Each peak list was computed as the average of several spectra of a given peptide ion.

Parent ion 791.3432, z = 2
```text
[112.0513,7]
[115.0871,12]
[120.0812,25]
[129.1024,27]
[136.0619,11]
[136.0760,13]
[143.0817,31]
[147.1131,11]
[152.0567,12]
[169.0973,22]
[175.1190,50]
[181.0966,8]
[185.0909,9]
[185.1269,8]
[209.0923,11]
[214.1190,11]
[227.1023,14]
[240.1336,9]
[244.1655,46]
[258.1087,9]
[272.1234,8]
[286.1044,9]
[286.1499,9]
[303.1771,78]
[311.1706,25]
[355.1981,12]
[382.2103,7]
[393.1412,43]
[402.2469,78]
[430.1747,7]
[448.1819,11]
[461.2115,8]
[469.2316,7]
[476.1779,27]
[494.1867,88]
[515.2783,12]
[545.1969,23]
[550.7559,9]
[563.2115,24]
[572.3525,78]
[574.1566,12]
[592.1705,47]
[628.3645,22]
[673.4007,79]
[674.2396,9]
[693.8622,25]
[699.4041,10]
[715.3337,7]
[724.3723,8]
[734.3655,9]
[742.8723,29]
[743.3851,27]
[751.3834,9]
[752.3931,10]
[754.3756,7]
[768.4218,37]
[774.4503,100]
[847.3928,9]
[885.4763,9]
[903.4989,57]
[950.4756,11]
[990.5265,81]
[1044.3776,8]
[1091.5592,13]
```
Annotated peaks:
y1 175.1190
y2 303.1771
y3 402.2469
y5 572.3525
y6 673.4007
y7 774.4503
y8 903.4989
y9 990.5265
y10 1091.5592
b2 209.0923
b5 592.1705
y2-NH3 286.1499
y8-H2O 885.4763
b4-H3PO4 393.1412
b5-H3PO4 494.1867
b5-H2O 574.1566
a2 181.0966
First choice: Q[Gln->pyro-Glu]PS[Phospho]DTSETTGLVQR 0.99
Modified residues: cyclisation to pyroglutamate on Q1 and phosphorylation on S3 | Molecular formula: C61H101N18O29P | Explained intensity: 54% | Cleavages seen: 10 of 13

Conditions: Source organism: Mus musculus. Precursors were fragmented using HCD.